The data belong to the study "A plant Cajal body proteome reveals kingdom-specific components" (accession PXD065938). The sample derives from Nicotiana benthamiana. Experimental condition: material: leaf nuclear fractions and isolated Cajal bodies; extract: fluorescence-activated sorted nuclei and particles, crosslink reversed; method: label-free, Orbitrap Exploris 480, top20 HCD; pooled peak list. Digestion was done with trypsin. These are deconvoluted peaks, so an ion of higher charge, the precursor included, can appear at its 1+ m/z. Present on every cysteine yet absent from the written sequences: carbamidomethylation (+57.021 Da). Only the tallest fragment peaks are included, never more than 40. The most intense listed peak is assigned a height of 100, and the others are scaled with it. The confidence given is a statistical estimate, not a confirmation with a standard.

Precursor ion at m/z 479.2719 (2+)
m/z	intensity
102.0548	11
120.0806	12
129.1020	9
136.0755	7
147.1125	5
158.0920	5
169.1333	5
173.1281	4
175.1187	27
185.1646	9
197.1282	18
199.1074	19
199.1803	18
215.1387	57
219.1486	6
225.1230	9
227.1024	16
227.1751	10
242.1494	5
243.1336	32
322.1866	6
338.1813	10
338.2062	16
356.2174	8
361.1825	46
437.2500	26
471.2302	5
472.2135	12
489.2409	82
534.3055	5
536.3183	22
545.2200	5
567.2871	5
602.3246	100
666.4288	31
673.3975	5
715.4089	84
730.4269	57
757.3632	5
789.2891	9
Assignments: 102.0548 a1, 158.0920 y1-NH3, 175.1187 y1, 199.1803 internal LL-CO, 215.1387 a2, 225.1230 b2-H2O, 227.1751 internal LL, 242.1494 internal LQ, 243.1336 b2, 338.2062 b3-H2O, 356.2174 b3, 361.1825 y3, 471.2302 y4-H2O, 472.2135 y4-NH3, 489.2409 y4, 602.3246 y5, 715.4089 y6
Sequence: ELLLQGER, 99%
Modified residues: none
Chemical formula: C41H72N12O14
Calculated mass: 956.5291 Da
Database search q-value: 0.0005